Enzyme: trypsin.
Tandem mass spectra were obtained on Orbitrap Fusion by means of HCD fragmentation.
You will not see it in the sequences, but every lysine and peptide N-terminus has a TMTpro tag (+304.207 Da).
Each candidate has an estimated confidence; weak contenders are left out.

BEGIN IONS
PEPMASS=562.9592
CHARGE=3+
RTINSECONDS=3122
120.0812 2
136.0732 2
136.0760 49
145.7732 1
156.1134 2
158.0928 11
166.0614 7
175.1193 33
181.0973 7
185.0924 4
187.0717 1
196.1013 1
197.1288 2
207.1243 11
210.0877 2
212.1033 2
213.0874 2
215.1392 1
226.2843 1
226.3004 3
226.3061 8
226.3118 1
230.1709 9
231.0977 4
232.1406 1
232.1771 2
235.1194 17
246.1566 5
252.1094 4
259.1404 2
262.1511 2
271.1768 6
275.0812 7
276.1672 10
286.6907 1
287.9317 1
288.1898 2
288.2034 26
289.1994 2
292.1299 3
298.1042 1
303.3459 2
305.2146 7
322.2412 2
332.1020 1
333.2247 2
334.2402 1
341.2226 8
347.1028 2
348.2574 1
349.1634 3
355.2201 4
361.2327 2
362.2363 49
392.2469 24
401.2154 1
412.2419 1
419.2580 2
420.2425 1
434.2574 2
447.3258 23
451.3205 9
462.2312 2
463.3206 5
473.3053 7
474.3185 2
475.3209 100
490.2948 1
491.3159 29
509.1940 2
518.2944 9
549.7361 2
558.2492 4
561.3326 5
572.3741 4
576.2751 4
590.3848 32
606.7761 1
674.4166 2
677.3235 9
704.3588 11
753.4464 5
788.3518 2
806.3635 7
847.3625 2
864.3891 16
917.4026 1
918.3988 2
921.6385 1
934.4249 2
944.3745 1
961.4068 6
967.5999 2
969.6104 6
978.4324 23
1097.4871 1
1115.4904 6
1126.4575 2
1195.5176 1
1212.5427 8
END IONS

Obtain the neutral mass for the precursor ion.
The expression (m/z − 1.00728) × 3 evaluates to 1685.856 Da.

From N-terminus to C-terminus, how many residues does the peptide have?
The peptide is 12 residues long.

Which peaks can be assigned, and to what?
175.1193 y1, 276.1672 y2, 462.2312 y4, 576.2751 y5, 677.3235 y6, 806.3635 y7, 934.4249 y8, 1097.4871 y9, 392.2469 b1, 491.3159 b2, 590.3848 b3, 753.4464 b4, 158.0928 y1-NH3, 259.1404 y2-NH3, 788.3518 y7-H2O, 917.4026 y8-NH3, 473.3053 b2-H2O, 572.3741 b3-H2O, 463.3206 a2, 136.0760 imm(Y), 305.2146 cleaved tag

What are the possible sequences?
  SVVYQETNGETR (prob. 99%)

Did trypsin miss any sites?
No, none.

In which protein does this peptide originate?
Phosphoribosyl pyrophosphate synthase-associated protein 1 (Prpsap1, Q63468), residues 37 to 48.

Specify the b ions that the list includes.
b1, b2, b3 and b4.

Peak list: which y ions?
y1, y2, y4, y5, y6, y7, y8 and y9.